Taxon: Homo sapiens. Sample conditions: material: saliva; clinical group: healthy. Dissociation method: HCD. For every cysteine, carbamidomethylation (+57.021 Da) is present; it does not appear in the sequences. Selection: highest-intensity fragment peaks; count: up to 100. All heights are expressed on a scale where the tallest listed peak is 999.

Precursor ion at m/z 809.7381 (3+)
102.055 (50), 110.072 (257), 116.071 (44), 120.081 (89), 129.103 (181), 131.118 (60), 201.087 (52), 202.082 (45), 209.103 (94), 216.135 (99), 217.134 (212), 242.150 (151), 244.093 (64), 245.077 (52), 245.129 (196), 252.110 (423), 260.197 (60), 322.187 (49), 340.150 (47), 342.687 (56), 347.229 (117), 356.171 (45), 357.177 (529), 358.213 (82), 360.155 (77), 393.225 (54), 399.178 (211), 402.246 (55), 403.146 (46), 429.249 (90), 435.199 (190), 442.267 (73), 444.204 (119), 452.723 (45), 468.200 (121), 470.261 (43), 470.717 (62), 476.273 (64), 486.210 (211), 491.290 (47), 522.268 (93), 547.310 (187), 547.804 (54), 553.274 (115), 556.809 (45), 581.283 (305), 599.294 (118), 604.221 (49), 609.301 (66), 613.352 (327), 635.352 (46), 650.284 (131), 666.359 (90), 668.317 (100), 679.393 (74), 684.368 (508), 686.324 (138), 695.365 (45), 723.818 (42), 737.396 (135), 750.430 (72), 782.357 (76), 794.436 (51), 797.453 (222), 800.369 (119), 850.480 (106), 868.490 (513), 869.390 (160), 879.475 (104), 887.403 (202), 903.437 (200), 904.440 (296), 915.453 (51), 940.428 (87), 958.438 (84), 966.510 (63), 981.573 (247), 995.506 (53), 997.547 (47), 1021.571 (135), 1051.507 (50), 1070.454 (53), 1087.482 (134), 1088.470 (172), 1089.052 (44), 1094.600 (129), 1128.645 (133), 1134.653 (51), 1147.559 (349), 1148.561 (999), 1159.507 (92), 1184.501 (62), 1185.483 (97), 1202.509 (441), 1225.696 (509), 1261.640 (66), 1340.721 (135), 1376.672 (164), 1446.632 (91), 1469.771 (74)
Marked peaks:
260.197,y2
347.229,y3
476.273,y4
547.310,y5
684.368,y6
342.687,y6++
797.453,y7
868.490,y8
981.573,y9
491.290,y9++
1128.645,y10
1225.696,y11
613.352,y11++
1340.721,y12
1469.771,y13
252.110,b2
399.178,b3
486.210,b4
599.294,b5
686.324,b6
800.369,b7
887.403,b8
444.204,b8++
958.438,b9
1087.482,b10
1202.509,b11
650.284,b12++
1446.632,b13
723.818,b13++
1148.561,b21++
666.359,y6-H2O
850.480,y8-H2O
468.200,b4-H2O
581.283,b5-H2O
668.317,b6-H2O
782.357,b7-H2O
869.390,b8-H2O
435.199,b8-H2O++
940.428,b9-H2O
470.717,b9-H2O++
1070.454,b10-NH3
1184.501,b11-H2O
1185.483,b11-NH3
201.087,int(AE)
202.082,int(SN)
209.103,int(HA)
216.135,int(SK)
217.134,int(PF-CO)
245.077,int(ED)
245.129,int(PF)
322.187,int(AIH)
358.213,int(PFI)
360.155,int(DPF)
393.225,int(AIHA)
403.146,int(SAED)
429.249,int(PFIA)
679.393,int(PFIAIH)
102.055,immonium E
110.072,immonium H
120.081,immonium F
Matches:
#1 (+43.01)-AHFSISNSAEDPFIAIHAESKL, 0.99
PTMs: carbamylation on the N-terminus; Molecular formula: C108H163N29O35; Intensity explained: 70%; Backbone bonds with an ion: 20 of 21; Measured neutral mass: 2426.192 Da